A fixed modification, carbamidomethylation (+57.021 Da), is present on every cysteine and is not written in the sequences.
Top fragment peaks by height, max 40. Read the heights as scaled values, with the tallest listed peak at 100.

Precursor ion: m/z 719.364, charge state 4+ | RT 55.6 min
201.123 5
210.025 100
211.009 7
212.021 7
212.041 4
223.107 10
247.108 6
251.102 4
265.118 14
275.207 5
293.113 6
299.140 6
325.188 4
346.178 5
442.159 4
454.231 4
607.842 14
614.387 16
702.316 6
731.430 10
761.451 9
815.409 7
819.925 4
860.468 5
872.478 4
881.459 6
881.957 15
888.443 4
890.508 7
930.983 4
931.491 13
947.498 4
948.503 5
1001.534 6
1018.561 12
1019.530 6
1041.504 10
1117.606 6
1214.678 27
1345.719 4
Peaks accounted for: 275.207 y2 | 614.387 y5 | 761.451 y6 | 1018.561 y8 | 1214.678 y10 | 607.842 y10²⁺ | 1345.719 y11 | 201.123 b2 | 1001.534 y8-NH3 | 346.178 b3-H2O | 325.188 int PVQ | 442.159 int YYD | 454.231 int PVQE
Peptide call: ISYYDPDSKM[Oxidation]VTLMPVQEFPIEKK (prob. 80%) / ISYYDPDSKMVTLM[Oxidation]PVQEFPIEKK (prob. 5%)
The fragments leave the site open.
Species: Arabidopsis thaliana

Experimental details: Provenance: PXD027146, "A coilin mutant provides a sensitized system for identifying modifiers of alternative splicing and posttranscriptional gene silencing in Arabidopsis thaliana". Origin (species): Arabidopsis thaliana. The sample: strain: Col-0; material: seedlings; time: 2 weeks old. The digesting enzyme was trypsin. Instrument and fragmentation method: Q Exactive, HCD.